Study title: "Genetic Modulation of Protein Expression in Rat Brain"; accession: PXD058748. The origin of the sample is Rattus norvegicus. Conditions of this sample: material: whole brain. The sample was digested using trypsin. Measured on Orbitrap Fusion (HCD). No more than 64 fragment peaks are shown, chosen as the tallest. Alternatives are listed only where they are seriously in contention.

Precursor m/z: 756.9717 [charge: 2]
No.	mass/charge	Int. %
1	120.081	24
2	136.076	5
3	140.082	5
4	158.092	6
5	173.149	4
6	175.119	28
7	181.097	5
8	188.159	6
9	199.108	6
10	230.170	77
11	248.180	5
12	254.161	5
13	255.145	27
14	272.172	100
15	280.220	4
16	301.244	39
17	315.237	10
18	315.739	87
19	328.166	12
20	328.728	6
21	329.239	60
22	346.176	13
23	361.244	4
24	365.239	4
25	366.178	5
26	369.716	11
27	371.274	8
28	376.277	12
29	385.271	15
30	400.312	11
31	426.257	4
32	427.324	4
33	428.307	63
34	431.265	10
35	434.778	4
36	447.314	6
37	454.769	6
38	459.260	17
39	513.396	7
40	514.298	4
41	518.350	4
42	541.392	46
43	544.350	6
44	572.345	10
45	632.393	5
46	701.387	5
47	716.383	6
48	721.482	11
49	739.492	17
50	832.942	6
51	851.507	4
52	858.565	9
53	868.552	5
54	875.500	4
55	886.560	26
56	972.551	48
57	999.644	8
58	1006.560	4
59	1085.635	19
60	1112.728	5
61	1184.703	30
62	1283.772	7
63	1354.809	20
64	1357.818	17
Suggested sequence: [+229.1629]-VVLPTFILEPR
Conf.: 0.99
Other candidates: nothing close
Mods: a TMT 6/10/11-plex tag on the N-terminus; Chemical formula: C70[13C]4H122N15[15N]O17; Theoretical neutral mass: 1511.9278 Da; Matched intensity: 71%; Bond coverage: 10 of 10; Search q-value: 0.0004; Source protein: Oxysterol-binding protein (Osbpl8, A0A0G2JXN8); Protein positions: 444-454; Observed mass: 1511.929 Da; Residues the ladder does not order: none
Marked peaks:
* 175.119 = y1 +R
* 272.172 = y2 +P
* 514.298 = y4 +LE
* 875.500 = y7 +TFI
* 972.551 = y8 +P
* 1085.635 = y9 +L
* 1184.703 = y10 +V
* 329.239 = b1 +[+229.1629]-V
* 428.307 = b2 +V
* 541.392 = b3 +L
* 739.492 = b5 +PT
* 886.560 = b6 +F
* 999.644 = b7 +I
* 1112.728 = b8 +L
* 158.092 = y1-NH3
* 254.161 = y2-H2O
* 255.145 = y2-NH3
* 721.482 = b5-H2O
* 868.552 = b6-H2O
* 301.244 = a1
* 400.312 = a2
* 513.396 = a3
* 858.565 = a6
* 181.097 = internal-PT-H2O
* 199.108 = internal-PT
* 328.166 = internal-PTF-H2O
* 346.176 = internal-PTF
* 459.260 = internal-LPTF
* 572.345 = internal-PTFIL
* 701.387 = internal-PTFILE
* 120.081 = F immonium
* 230.170 = whole tag